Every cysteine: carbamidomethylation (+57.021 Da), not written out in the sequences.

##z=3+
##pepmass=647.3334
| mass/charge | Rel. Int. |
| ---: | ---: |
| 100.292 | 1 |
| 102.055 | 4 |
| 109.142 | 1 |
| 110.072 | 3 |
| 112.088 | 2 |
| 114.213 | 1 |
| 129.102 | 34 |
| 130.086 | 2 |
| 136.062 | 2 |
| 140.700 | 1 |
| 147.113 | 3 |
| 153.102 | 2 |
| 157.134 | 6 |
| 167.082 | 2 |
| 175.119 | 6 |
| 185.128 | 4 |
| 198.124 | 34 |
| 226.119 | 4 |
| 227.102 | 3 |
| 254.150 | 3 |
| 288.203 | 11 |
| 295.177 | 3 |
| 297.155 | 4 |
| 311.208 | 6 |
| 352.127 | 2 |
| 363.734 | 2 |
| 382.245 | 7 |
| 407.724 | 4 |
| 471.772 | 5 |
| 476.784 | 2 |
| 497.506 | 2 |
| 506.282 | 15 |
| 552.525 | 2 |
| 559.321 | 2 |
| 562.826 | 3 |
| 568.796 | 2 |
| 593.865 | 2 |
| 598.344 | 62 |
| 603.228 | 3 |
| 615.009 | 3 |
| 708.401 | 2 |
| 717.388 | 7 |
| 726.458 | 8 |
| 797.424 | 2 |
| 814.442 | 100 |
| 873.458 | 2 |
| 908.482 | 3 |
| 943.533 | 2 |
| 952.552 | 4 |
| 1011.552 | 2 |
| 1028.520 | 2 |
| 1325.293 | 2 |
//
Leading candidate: no confident match
Neutral mass: 1938.978 Da

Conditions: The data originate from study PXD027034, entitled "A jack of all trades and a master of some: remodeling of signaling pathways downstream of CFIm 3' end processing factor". The sample was obtained from Homo sapiens. Conditions of this sample: material: cultured cells (cell line). Mass spectrometer: Q Exactive HF.